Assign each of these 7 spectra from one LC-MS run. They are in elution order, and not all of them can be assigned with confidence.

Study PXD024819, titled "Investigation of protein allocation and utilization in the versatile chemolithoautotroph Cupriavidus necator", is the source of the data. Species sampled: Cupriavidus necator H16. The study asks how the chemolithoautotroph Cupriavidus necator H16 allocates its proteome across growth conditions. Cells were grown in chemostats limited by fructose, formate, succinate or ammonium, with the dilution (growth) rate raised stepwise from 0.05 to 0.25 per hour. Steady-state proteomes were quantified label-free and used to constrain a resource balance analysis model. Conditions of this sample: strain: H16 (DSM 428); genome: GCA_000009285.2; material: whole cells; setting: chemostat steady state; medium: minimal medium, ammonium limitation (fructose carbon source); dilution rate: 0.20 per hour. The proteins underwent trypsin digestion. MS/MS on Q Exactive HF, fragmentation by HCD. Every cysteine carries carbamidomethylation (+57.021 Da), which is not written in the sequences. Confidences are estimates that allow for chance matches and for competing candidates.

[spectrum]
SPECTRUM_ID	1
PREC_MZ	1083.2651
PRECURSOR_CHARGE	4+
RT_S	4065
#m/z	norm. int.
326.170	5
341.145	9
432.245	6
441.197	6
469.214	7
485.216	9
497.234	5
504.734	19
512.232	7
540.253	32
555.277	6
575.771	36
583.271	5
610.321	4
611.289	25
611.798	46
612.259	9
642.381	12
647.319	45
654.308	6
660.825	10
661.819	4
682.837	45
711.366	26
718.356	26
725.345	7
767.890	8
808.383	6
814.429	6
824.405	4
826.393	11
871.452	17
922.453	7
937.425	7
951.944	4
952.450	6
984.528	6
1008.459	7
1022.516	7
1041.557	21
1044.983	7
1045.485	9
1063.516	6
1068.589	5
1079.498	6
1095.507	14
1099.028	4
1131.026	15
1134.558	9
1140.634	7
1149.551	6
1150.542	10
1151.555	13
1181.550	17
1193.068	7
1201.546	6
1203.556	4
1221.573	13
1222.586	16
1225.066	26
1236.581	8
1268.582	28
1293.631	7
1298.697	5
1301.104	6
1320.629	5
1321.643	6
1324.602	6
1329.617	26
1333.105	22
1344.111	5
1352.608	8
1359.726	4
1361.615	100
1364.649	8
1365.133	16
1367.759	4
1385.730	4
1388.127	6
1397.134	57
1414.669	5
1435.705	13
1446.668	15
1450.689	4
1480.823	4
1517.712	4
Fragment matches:
326.170	int PVE
341.145	int PQD
441.197	int DPVE
485.216	y(3)
497.234	int PQDGV
555.277	b(5)
612.259	int PQDGVD
711.366	b(7)
808.383	b(8)-H2O
826.393	b(8)
951.944	y(15) 2+
952.450	y(15) 2+ M+1
1022.516	b(10)
1044.983	y(16) 2+
1045.485	y(16) 2+ M+1
1063.516	y(17)-CH4SO 2+
1095.507	y(17) 2+
1099.028	y(18)-CH4SO 2+
1131.026	y(18) 2+
1149.551	y(19)-CH4SO 2+
1151.555	b(11)
1181.550	y(19) 2+
1193.068	y(20)-CH4SO 2+
1201.546	y(9)
1222.586	b(12)
1225.066	y(20) 2+
1236.581	y(21)-CH4SO 2+
1268.582	y(21) 2+
1293.631	b(13)
1301.104	y(22)-CH4SO 2+
1324.602	y(22)-NH3 2+
1329.617	y(23)-CH4SO 2+
1333.105	y(22) 2+
1352.608	y(23)-H2O 2+
1361.615	y(23) 2+
1365.133	y(24)-CH4SO 2+
1388.127	y(24)-H2O 2+
1397.134	y(24) 2+
1414.669	y(25)-CH4SO 2+
1435.705	b(15)
1446.668	y(25) 2+
1517.712	y(27) 2+
Candidate peptides: {"ITPQDGVDPVEAAAAVAGESSTATWTVVWTDRLTACDM(ox)YR picked at isotope +3": "99%"}
Elemental formula: C186H288N50O65S2
Bonds covered: 20 of 39
Order not shown by the fragments: I1-D5, G6-V7, P9-V10, T26-D31, R32-D37, M38-R40

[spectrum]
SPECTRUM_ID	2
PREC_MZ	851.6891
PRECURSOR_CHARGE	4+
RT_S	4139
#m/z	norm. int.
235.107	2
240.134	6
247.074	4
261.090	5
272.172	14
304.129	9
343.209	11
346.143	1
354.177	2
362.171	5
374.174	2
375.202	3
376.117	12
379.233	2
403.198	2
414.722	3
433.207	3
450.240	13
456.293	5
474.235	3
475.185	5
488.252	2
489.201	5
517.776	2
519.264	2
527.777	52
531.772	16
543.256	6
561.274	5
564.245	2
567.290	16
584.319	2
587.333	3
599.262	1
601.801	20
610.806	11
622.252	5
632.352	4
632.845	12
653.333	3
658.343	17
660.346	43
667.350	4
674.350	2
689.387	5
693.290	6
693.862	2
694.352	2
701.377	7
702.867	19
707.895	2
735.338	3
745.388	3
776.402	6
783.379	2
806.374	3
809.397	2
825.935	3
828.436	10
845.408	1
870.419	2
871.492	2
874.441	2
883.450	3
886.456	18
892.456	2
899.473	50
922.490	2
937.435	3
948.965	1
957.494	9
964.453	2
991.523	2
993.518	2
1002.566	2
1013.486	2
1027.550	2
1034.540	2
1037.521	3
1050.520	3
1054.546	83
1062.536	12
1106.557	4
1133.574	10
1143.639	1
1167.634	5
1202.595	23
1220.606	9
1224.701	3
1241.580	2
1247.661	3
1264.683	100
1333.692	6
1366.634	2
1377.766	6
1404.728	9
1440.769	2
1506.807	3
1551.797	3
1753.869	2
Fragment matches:
235.107	int AY
240.134	int PAA
247.074	int DM
261.090	int ME
272.172	y(2)
343.209	y(3)
346.143	int VDM
354.177	int PAGQ
362.171	int FVD
374.174	int MEI
375.202	int QFV
376.117	int DME
379.233	int PLPA
403.198	int PAAY
414.722	b(7) 2+
433.207	int AFVD
450.240	b(8) 2+
456.293	y(4)
474.235	int PAAYA
475.185	int VDME
489.201	int DMEI
519.264	y(10)-NH3 2+
527.777	y(10) 2+
531.772	b(9) 2+
561.274	b(4)
567.290	b(10) 2+
584.319	y(11) 2+
587.333	y(5)
599.262	int PAGQNM
601.801	b(11)-H2O 2+
610.806	b(11) 2+
632.352	a(5)
632.845	y(12) 2+
658.343	b(12)-H2O 2+
660.346	b(5)
667.350	b(12) 2+
689.387	y(13) 2+
693.862	b(13)-H2O 2+
694.352	b(13)-NH3 2+
701.377	y(6)
702.867	b(13) 2+
745.388	y(14)-NH3 2+
776.402	b(14) 2+
825.935	b(15) 2+
828.436	b(7)
874.441	b(16)-H2O 2+
883.450	b(16) 2+
886.456	y(8)
899.473	b(8)
948.965	b(17) 2+
957.494	y(9)
1013.486	b(18) 2+
1034.540	a(9)
1037.521	y(10)-NH3
1054.546	y(10)
1062.536	b(9)
1133.574	b(10)
1167.634	y(11)
1202.595	b(11)-H2O
1220.606	b(11)
1247.661	y(12)-NH3
1264.683	y(12)
1333.692	b(12)
1377.766	y(13)
1404.728	b(13)
1506.807	y(14)
1551.797	b(14)
Candidate peptides: {"REQFVPAAYASLAFVDMEIPLPAGQNMLAPR picked at isotope +1": "99%"}
Elemental formula: C154H240N40O43S2
Bonds covered: 24 of 30
Order not shown by the fragments: R1-F4, P6-A7, G24-Q25, P30-R31

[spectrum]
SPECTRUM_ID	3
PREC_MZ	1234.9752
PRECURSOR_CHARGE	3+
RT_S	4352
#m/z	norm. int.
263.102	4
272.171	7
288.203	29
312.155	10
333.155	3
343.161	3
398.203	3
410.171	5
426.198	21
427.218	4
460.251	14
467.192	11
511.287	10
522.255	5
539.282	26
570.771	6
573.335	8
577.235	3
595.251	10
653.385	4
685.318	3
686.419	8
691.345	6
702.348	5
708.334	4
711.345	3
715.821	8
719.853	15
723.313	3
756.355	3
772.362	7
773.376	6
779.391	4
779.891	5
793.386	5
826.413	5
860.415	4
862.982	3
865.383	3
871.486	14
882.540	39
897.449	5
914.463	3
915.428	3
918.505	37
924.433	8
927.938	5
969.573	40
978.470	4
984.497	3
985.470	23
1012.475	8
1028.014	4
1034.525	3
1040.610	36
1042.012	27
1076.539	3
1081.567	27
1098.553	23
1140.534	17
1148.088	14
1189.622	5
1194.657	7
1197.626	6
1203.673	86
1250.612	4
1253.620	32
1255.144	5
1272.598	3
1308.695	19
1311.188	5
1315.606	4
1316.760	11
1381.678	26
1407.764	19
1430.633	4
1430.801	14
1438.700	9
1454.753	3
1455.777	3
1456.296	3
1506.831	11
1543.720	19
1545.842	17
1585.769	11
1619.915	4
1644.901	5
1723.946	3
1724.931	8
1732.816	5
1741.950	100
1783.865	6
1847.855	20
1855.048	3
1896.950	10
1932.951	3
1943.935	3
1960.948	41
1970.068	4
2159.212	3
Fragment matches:
263.102	int FD
288.203	y(2)
312.155	int PVD
333.155	int QGF
343.161	int DNI
410.171	int FFD
426.198	int PVDN
460.251	y(4)
467.192	int GFFD
539.282	int PVDNI
570.771	b(10) 2+
573.335	y(5)
686.419	y(6)
691.345	b(12) 2+
702.348	int PVDNIY
711.345	b(13)-NH3 2+
719.853	b(13) 2+
793.386	b(14) 2+
826.413	b(7)
871.486	y(16) 2+
882.540	y(8)
897.449	b(8)
915.428	b(16)-H2O 2+
924.433	b(16) 2+
969.573	y(9)
1012.475	b(9)
1040.610	y(10)
1076.539	b(10)-CH4SO
1140.534	b(10)
1189.622	b(11)-CH4SO
1203.673	y(11)
1253.620	b(11)
1316.760	y(12)
1381.678	b(12)
1430.801	y(13)
1438.700	b(13)
1585.769	b(14)
1644.901	y(15)
1723.946	y(16)-H2O
1724.931	y(16)-NH3
1741.950	y(16)
1783.865	b(16)-CH4SO
1847.855	b(16)
1855.048	y(17)
1896.950	b(17)-CH4SO
1932.951	a(17)
1943.935	b(17)-NH3
1960.948	b(17)
1970.068	y(18)
Candidate peptides: {"VLTM(ox)DLHADQIQGFFDIPVDNIYASPVLLGDLR picked at isotope +1": "90%"}
Elemental formula: C168H261N41O51S
Bonds covered: 22 of 32
Protein: Ribose-phosphate pyrophosphokinase (prsA, Q0KEP8)
Order not shown by the fragments: V1-H7, V19-D20, P26-V27, G30-D31, L32-R33

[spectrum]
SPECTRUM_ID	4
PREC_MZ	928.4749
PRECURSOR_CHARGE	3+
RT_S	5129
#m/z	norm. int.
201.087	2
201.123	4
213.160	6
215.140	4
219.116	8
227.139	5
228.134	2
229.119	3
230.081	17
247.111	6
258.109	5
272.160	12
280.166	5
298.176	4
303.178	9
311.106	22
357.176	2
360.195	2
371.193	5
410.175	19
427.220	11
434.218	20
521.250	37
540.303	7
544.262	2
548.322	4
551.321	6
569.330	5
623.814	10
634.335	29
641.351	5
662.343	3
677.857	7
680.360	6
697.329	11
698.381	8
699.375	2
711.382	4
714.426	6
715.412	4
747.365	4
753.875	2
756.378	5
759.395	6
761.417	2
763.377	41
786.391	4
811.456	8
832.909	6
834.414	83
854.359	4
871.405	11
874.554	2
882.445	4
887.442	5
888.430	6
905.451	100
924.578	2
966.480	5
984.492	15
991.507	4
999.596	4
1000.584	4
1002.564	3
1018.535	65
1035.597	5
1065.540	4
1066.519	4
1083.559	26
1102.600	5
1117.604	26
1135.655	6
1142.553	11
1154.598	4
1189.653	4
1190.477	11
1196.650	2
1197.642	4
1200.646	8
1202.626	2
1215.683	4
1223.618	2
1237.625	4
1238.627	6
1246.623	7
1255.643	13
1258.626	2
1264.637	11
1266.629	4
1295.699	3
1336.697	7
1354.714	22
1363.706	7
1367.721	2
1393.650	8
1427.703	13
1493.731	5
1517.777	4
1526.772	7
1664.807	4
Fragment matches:
201.087	int AE
201.123	int SL
213.160	int IV
215.140	int LT
219.116	int M(ox)V-CO
229.119	int DI
247.111	int M(ox)V
272.160	b(3)
280.166	int LPS-H2O
298.176	int LPS
303.178	y(2)
311.106	int YM(ox)
360.195	int M(ox)VL
410.175	int VYM(ox)
427.220	int PSLE
434.218	y(3)
521.250	y(4)
540.303	int PSLEL
551.321	b(6)-H2O
569.330	b(6)
623.814	y(11)-H2O 2+
634.335	y(5)
641.351	int PSLELT
680.360	b(7)-H2O
763.377	y(6)
811.456	b(8)
834.414	y(7)
887.442	y(8)-H2O
888.430	y(8)-NH3
905.451	y(8)
1018.535	y(9)
1117.604	y(10)
1142.553	b(11)
1200.646	y(11)-CH4SO
1237.625	b(12)-H2O
1238.627	b(12)-H2O M+1
1246.623	y(11)-H2O
1255.643	b(12)
1264.637	y(11)
1336.697	b(13)-H2O
1354.714	b(13)
1363.706	y(12)-CH4SO
1427.703	y(12)
1517.777	b(14)
1526.772	y(13)
1664.807	b(15)
Candidate peptides: {"SALPSLELTDDIVYM(ox)VLAAEISMQR picked at isotope +2": "99%"}
Elemental formula: C121H201N29O41S2
Bonds covered: 16 of 24
Protein: O-linked N-acetylglucosamine transferase OGT (H16_A0376, Q0KEP5)
Order not shown by the fragments: S1-L3, P4-L6, E7-L8, T9-D11, Q24-R25

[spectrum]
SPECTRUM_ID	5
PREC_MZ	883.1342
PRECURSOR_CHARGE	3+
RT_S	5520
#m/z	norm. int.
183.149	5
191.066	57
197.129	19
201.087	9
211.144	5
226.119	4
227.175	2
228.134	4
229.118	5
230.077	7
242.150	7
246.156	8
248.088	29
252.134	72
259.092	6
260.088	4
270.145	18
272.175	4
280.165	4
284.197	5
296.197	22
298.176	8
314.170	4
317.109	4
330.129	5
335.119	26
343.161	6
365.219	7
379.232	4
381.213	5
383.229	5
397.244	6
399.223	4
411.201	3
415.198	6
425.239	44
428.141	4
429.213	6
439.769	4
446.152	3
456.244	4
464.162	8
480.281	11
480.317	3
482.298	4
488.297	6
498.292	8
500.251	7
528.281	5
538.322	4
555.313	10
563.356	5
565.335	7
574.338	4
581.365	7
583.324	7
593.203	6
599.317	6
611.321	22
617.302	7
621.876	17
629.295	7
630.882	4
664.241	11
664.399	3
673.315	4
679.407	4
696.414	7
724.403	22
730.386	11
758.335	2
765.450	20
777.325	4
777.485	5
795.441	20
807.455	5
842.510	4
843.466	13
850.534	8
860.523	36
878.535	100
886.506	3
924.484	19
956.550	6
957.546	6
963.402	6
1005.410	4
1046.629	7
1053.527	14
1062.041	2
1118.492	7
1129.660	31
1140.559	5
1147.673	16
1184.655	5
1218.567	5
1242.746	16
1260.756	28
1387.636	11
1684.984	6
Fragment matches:
183.149	int PL-CO
191.066	y(2)
197.129	int PV
201.087	int AE
211.144	int PL
227.175	int LL
229.118	int VE
230.077	y(3)-H2O
248.088	y(3)
252.134	int PAT-H2O
259.092	int EE
260.088	int SGN(deam)
270.145	int PAT
280.165	b(3)-H2O
296.197	int PVV
298.176	b(3)
314.170	int LAE
317.109	y(4)-H2O
330.129	int AEE
335.119	y(4)
381.213	b(4)-H2O
383.229	int LPAT
397.244	int PVTV
399.223	b(4)
411.201	int EWL-H2O
415.198	int VEW
425.239	int PVVE
429.213	int EWL
446.152	y(5)-H2O
464.162	y(5)
480.281	b(5)-H2O
498.292	b(5)
500.251	int EWLA
528.281	int VEWL
555.313	b(6)
593.203	y(6)
611.321	int PVVEW
664.241	y(7)
724.403	int PVVEWL
765.450	b(8)
777.325	y(8)
850.534	a(9)
860.523	b(9)-H2O
878.535	b(9)
963.402	y(9)
1046.629	b(11)
1129.660	b(12)-H2O
1147.673	b(12)
1242.746	b(13)-H2O
1260.756	b(13)
1387.636	y(13)
1684.984	b(17)
Candidate peptides: {"TPVTVGPLLPATIPVVEWLAEESGN(deam)G": "95%"}
Elemental formula: C121H191N27O39
Mass error: +0.6 ppm
Bonds covered: 17 of 25
Protein: 8-oxo-dGTP diphosphatase (H16_A3261, Q0K6N6)
Order not shown by the fragments: T1-V3, P7-L8, P10-A11, P14-E17, N25-G26

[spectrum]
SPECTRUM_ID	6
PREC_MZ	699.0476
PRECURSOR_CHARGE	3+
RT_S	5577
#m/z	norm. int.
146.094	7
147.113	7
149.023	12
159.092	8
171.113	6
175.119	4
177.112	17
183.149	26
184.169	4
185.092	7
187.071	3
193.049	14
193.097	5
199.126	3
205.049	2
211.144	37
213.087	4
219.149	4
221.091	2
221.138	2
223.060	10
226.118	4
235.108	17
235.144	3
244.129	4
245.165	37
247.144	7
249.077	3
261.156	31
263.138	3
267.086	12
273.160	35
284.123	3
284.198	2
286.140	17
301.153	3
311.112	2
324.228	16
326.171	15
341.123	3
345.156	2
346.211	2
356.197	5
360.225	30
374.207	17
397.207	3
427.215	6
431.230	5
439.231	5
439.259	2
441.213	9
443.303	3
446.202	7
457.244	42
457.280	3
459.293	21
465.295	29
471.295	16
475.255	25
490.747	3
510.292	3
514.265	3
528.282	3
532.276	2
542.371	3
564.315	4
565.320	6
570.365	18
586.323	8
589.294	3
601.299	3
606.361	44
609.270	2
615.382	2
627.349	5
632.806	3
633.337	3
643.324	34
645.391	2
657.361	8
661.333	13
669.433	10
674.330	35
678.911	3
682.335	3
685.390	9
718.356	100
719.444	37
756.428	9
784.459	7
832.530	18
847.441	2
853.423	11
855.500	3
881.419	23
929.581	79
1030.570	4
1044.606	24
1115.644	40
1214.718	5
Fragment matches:
146.094	a(1)
147.113	y(1)
159.092	imm. W
171.113	int VA
183.149	int PL-CO
185.092	int DP-CO
187.071	int AD
193.097	int GY-CO
211.144	int PL
213.087	int DP
219.149	int FV-CO
221.091	int GY
235.144	int YV-CO
244.129	y(2)-NH3
245.165	a(2)
247.144	int FV
261.156	y(2)
263.138	int YV
273.160	b(2)
284.123	int ADP
286.140	int VAD
324.228	int PLI
326.171	int DPL
345.156	int TWG
346.211	a(3)
356.197	b(3)-H2O
360.225	y(3)
374.207	b(3)
397.207	int ADPL
446.202	int TTWG
457.244	b(4)-H2O
459.293	y(4)
465.295	y(8) 2+
471.295	int PLIF
475.255	b(4)
570.365	int PLIFV
606.361	y(5)
633.337	a(5)
643.324	b(5)-H2O
661.333	b(5)
669.433	int PLIFVV
718.356	b(6)
719.444	y(6)
832.530	y(7)
853.423	a(7)
881.419	b(7)
929.581	y(8)
1044.606	y(9)
1115.644	y(10)
1214.718	y(11)
Candidate peptides: {"(+26)-FVTTWGYVADPLIFVVNK": "90%"}
Mass error: +0.9 ppm
Bonds covered: 16 of 17
Protein: DctP family TRAP transporter solute-binding subunit (H16_A1328, Q0KC03)
Order not shown by the fragments: F1-V2

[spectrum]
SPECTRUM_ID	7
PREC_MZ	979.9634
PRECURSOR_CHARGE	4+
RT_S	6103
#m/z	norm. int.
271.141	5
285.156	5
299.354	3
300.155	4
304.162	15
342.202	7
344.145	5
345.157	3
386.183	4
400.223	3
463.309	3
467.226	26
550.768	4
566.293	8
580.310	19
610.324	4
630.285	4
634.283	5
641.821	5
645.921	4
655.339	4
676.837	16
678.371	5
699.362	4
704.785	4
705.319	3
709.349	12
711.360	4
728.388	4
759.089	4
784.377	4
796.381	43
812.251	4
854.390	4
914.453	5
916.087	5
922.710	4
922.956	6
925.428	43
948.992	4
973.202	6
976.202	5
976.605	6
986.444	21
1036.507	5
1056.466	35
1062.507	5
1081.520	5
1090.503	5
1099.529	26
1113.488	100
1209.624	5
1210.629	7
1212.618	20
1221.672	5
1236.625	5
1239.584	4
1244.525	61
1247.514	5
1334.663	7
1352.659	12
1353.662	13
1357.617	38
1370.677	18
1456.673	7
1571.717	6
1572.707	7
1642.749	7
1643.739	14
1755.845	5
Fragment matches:
271.141	int AQA
285.156	int LGN
300.155	int LAD
304.162	y(2)
342.202	b(3)
344.145	int DDI
345.157	int SAW
386.183	int WAQ
467.226	y(3)
566.293	b(6)-H2O
580.310	y(4)
655.339	b(7)
709.349	y(5)
796.381	y(6)
854.390	b(9)-NH3
925.428	y(7)
986.444	b(10)
1056.466	y(8)
1081.520	b(11)-H2O
1099.529	b(11)
1113.488	y(9)
1212.618	b(12)
1244.525	y(10)
1352.659	b(14)-H2O
1353.662	b(14)-NH3
1357.617	y(11)
1370.677	b(14)
1456.673	y(12)
1571.717	y(13)
1572.707	y(13) M+1
1642.749	y(14)
1643.739	y(14) M+1
1755.845	b(17)
Candidate peptides: {"EVLGNAATDDIISAWAQAYGNLADVLMGMESELYER picked at isotope +1": "80%", "EVLGNAATDDIISAWAQAYGN(deam)LADVLMGMESELYER": "15%", "EVLGNAATDDIISAWAQ(deam)AYGNLADVLMGMESELYER": "5%"}
Protein: Flavohemoprotein (hmp, P39662)